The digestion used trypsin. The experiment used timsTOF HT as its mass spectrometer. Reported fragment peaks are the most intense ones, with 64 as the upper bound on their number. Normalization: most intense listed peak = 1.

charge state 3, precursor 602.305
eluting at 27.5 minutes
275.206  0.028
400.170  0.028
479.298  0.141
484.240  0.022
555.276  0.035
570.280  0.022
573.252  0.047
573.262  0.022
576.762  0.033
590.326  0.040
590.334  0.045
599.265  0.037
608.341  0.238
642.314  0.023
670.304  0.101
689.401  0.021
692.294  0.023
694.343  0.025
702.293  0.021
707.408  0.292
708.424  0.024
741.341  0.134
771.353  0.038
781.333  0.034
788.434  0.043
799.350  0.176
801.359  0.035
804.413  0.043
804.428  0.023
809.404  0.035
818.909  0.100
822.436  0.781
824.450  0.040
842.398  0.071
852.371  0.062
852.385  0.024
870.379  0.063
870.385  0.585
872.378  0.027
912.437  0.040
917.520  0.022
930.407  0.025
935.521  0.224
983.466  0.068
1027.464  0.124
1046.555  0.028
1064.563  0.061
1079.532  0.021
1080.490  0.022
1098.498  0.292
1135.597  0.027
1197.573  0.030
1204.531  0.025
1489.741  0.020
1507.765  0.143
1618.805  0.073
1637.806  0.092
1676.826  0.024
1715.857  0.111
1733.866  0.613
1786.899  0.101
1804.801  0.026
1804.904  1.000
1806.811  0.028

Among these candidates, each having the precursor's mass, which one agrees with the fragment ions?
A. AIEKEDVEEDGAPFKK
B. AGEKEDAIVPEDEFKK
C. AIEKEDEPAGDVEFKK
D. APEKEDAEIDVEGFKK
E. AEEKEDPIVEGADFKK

Option D. A count of matched b and y ions gives 2 for A, 4 for B, 5 for C, 18 for D and 8 for E.

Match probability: 0.99
Matched peaks:
precursor 1804.904
y7 822.436
y15 1733.866
b8 870.385
b10 1098.498
y6 707.408
y5 608.341
y8 935.521
y13 1507.765
y4 479.298
b7 741.341
y15-H2O 1715.857
b6 670.304
y14²⁺ 818.909
y14-H2O 1618.805
b9 983.466
b8-H2O 852.371
y9 1064.563
y5-H2O 590.326
int(PEKED) 599.265
b5 555.276
b11 1197.573
y9-H2O 1046.555
y2 275.206
y10 1135.597
a6 642.314
y7-H2O 804.428
int(PEKE) 484.240
b10-H2O 1080.490
y8-H2O 917.520
y6-H2O 689.401
y13-H2O 1489.741